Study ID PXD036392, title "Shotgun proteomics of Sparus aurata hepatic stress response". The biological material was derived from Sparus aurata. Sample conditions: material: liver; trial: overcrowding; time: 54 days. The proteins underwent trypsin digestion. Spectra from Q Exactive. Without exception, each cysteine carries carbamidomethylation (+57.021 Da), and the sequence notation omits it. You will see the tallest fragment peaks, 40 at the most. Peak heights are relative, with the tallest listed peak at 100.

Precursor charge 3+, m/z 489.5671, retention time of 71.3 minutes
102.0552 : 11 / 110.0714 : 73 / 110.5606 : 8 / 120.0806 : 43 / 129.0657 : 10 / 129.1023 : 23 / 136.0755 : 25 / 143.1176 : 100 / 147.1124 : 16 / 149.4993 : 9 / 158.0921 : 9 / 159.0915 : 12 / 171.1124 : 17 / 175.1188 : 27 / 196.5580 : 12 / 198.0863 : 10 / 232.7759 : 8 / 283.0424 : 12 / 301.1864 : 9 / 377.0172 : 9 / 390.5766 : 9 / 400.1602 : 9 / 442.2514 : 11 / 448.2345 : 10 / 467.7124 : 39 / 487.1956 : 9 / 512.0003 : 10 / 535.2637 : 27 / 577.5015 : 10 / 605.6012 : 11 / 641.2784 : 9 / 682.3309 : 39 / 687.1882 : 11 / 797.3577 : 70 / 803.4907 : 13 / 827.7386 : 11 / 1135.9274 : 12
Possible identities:
- GLQSFHDFSCIR: 99%
Mods: only the fixed ones
Elemental formula: C64H95N19O19S
Theoretical neutral mass: 1465.6772 Da
Share of listed intensity explained: 63%
Cleavages seen: 7 of 11
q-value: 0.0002
From protein: Metalloendopeptidase (LOC115586110, A0A671XG76)
Residues: 99-110
Organism: Sparus aurata
Peaks accounted for: 175.12: y1; 448.23: y3; 535.26: y4; 682.33: y5; 797.36: y6; 467.71: y7^2; 171.11: b2; 158.09: y1-NH3; 143.12: a2; 400.16: int. FHD; 487.20: int. SFHD; 110.07: imm. H; 120.08: imm. F